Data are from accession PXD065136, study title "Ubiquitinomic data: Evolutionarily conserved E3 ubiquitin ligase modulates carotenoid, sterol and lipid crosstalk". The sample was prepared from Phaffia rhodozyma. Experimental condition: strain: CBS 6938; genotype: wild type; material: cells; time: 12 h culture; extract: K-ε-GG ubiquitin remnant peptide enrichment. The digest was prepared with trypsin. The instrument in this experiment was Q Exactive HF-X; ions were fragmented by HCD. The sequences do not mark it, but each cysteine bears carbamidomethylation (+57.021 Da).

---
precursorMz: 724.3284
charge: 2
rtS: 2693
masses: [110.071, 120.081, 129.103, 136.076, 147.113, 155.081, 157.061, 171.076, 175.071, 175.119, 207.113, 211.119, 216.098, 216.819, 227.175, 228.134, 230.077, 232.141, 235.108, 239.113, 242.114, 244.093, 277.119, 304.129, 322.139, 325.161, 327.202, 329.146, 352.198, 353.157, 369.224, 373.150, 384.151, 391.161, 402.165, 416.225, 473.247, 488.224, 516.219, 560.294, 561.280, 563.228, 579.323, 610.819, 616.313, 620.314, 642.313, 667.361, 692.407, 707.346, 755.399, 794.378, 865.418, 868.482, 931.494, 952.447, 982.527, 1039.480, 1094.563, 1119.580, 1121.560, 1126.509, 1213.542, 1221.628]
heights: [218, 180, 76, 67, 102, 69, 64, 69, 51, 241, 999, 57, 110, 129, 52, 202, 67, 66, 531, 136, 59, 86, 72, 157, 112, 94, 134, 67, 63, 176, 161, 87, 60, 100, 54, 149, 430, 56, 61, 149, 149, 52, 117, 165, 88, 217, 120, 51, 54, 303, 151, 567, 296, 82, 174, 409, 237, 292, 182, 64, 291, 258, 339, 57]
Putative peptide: SFSSSSASSFGPSGR [99%]
Chemical formula: C60H90N18O24; Explained intensity: 56%; Bond coverage: 12 of 14; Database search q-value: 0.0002; Protein: Uncharacterized protein (A0A0F7SMV7); Location: 222-236; Protein's organism: Phaffia rhodozyma; Residues the ladder does not order: S1-F2, P12-S13
Marked peaks: 175.119 [y1 +R]; 232.141 [y2 +G]; 416.225 [y4 +PS]; 473.247 [y5 +G]; 620.314 [y6 +F]; 707.346 [y7 +S]; 794.378 [y8 +S]; 865.418 [y9 +A]; 952.447 [y10 +S]; 1039.480 [y11 +S]; 1126.509 [y12 +S]; 1213.542 [y13 +S]; 235.108 [b2 +SF]; 322.139 [b3 +S]; 304.129 [b3-H2O]; 391.161 [b4-H2O]; 207.113 [a2]; 155.081 [int GP]; 157.061 [int SS-H2O]; 175.071 [int SS]; 242.114 [int GPS]; 120.081 [immonium F]